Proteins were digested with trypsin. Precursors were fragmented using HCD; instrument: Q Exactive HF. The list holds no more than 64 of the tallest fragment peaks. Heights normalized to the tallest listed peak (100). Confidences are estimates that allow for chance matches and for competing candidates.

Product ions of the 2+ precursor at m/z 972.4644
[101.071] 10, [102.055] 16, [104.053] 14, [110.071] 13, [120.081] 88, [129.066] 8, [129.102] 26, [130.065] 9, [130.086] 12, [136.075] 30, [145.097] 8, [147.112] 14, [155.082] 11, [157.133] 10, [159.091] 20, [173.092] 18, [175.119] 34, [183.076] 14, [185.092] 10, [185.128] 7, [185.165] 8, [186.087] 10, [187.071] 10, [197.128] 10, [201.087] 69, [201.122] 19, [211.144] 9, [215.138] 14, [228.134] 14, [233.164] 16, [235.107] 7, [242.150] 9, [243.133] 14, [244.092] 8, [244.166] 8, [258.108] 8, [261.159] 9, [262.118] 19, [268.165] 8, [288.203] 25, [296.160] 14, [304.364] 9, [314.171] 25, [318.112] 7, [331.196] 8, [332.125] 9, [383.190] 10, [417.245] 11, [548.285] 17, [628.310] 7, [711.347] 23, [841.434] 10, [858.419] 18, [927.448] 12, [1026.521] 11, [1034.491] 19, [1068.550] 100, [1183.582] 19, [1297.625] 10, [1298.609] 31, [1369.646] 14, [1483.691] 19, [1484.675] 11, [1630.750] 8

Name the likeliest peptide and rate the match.
* EALFNADDPLFYMELR 0.99

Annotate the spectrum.
mz,ion
175.119,y1
288.203,y2
417.245,y3
548.285,y4
711.347,y5
858.419,y6
1068.550,y8
1183.582,y9
1298.609,y10
1369.646,y11
1483.691,y12
1630.750,y13
201.087,b2
314.171,b3
183.076,b2-H2O
296.160,b3-H2O
628.310,b6-H2O
102.055,a1
173.092,a2
157.133,int(AL-CO)
185.128,int(AL)
186.087,int(NA)
187.071,int(AD)
211.144,int(PL)
215.138,int(EL-CO)
233.164,int(LF-CO)
243.133,int(EL)
261.159,int(LF)
262.118,int(FN)
104.053,immonium M
120.081,immonium F
136.075,immonium Y

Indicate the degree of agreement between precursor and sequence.
The calculated m/z is 972.4640, so the error is +0.4 ppm.

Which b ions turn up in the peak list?
b2 and b3.